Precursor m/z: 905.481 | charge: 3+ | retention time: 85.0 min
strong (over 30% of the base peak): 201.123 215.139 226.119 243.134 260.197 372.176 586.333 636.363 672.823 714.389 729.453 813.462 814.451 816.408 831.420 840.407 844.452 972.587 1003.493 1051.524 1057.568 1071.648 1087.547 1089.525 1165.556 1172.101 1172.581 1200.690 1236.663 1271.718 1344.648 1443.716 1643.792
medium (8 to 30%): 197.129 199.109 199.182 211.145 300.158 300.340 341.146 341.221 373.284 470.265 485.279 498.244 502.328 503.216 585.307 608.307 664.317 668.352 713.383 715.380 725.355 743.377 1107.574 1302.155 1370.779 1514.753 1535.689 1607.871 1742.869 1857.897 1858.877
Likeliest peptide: LEEMVTRLDQEVAEVDKNIELLK 0.99
Modifications: none
Molecular formula: C117H200N30O41S
Calculated monoisotopic mass: 2713.4208 Da
Matched intensity: 53%
Bonds covered: 15 of 22
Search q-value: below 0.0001
From protein: Tumor susceptibility gene 101 protein (Tsg101, Q61187)
Residues: 271-293
Species: Mus musculus
Neutral mass: 2713.421 Da
Ions assigned: 201.123 = internal-VT, 215.139 = a2, 243.134 = b2, 260.197 = y2, 300.158 = internal-EVA, 372.176 = b3, 373.284 = y3, 470.265 = internal-NIEL, 502.328 = y4, 503.216 = b4, 608.307 = b10^2, 636.363 = y11^2, 664.317 = b11-NH3^2, 672.823 = b11^2, 729.453 = y6, 814.451 = y14^2, 972.587 = y8, 1071.648 = y9, 1087.547 = b9, 1200.690 = y10, 1236.663 = y21^2, 1271.718 = y11, 1344.648 = b11, 1370.779 = y12, 1443.716 = b12, 1514.753 = b13, 1643.792 = b14, 1742.869 = b15, 1857.897 = b16

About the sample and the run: Sample species: Mus musculus. Recorded for this sample: material: nuclear extract; extract: GFP-trap immunoprecipitate. Digestion enzyme: trypsin. Spectra from Q Exactive HF-X, fragmentation method HCD.